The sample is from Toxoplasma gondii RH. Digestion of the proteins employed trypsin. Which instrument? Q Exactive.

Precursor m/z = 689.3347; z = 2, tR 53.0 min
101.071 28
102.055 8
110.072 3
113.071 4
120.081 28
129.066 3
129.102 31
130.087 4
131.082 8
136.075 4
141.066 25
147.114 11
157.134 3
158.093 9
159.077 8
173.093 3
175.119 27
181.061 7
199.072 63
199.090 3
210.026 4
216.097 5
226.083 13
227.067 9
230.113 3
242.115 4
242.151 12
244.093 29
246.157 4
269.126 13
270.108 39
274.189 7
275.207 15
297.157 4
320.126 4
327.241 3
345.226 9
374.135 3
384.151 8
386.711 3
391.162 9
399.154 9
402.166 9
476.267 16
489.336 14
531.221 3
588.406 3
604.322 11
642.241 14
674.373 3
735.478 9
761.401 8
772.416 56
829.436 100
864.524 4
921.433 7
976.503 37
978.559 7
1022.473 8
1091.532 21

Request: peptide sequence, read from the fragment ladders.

At charge 2+, a precursor m/z of 689.3347 gives a neutral mass of 1376.655 Da.

y ions in order from the C-terminus, measured from water plus a proton (19.018):
y1 175.119: +156.101 = R
y2 274.189: +99.070 = V
y3 345.226: +71.037 = A
y4 476.267: +131.041 = M
y5 604.322: +128.055 = Q
y7 772.416: +168.094 = possibly A + P (order not shown)
y8 829.436: +57.020 = G
y9 976.503: +147.067 = F
y10 1091.532: +115.029 = D
Mass difference, last y ion to MH+: 286.13 = a stretch of undetermined residues

The b ions, taken from the N-terminus, build up from a proton (1.007):
b2 159.077: +158.070 = possibly A + S, or G + T (order not shown)
b4 402.166: +243.089 = possibly D + Q, or E + N, or G + W (order not shown)

Joining the ladders at b 159.077 and y 1091.532: 128.06 = Q

These singly charged ions give only part of the sequence: (158.070 Da)QDFG(168.094 Da)QMAVR.

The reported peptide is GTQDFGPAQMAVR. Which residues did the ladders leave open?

GT weighs 158.069, for the gap of 158.070.
PA weighs 168.090, for the gap of 168.094.
Peptide mass: 1376.651 Da (calculated).

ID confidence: very strong, 99%
Matched peaks: 101.07 immonium Q, 120.08 immonium F, 131.08 a2, 141.07 b2-H2O, 158.09 y1-NH3, 159.08 b2, 175.12 y1, 216.10 internal QD-CO, 230.11 internal TQ, 244.09 internal QD, 269.13 b3-H2O, 270.11 b3-NH3, 274.19 y2, 297.16 internal PAQ, 320.13 internal DFG, 345.23 y3, 384.15 b4-H2O, 386.71 y7²⁺, 391.16 internal QDF, 402.17 b4, 476.27 y4, 531.22 b5-H2O, 604.32 y5, 772.42 y7, 829.44 y8, 976.50 y9, 1091.53 y10